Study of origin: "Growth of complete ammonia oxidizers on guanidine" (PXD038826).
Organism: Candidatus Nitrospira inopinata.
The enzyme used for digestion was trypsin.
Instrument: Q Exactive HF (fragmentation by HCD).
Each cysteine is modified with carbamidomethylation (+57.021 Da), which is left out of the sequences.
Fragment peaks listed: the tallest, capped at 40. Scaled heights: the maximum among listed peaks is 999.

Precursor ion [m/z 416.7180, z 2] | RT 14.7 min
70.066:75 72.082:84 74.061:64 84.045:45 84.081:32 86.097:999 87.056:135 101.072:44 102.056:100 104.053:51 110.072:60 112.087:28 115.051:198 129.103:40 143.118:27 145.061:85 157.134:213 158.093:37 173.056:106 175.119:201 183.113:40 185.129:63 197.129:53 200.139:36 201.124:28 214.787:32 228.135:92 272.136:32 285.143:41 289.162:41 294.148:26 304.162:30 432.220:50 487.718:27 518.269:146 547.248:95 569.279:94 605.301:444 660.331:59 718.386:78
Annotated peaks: 74.061: immonium T, 84.045: immonium Q-NH3, 86.097: immonium L/I, 87.056: a1, 101.072: immonium Q, 112.087: immonium R-NH3, 115.051: b1, 158.093: y1-NH3, 175.119: y1, 183.113: int(LS-H2O), 200.139: a2, 201.124: int(LS), 228.135: b2, 272.136: y2-NH3, 289.162: y2, 294.148: y5-H2O++, 518.269: y4, 605.301: y5, 718.386: y6
Peptide call: [+43.0058]-ALSTQNR
Probability: 85%
Modifications: carbamylation on the N-terminus; Chemical formula: C32H57N13O13; Calculated monoisotopic mass: 831.4199 Da; Error: +1.9 ppm; Cleavages seen: 5 of 6; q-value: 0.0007; Taxon: Candidatus Nitrospira; Residues whose order the peaks leave open: T4-Q5